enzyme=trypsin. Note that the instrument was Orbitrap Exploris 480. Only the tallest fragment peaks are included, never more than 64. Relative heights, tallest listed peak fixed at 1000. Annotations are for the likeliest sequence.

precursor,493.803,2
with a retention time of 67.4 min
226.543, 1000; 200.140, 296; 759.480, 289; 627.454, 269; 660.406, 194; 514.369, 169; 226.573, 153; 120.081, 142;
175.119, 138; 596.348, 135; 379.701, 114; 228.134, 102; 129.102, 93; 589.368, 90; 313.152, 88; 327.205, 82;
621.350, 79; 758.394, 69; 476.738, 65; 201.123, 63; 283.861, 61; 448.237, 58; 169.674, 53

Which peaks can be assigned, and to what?
175.12 is y1, 200.14 is a2, 228.13 is b2, 327.21 is b3, 589.37 is y5, 660.41 is y6, 759.48 is y7

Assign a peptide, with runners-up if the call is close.
NLVASLLTR
Probability correct: 0.99

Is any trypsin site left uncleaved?
Zero.

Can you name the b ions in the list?
b2 and b3.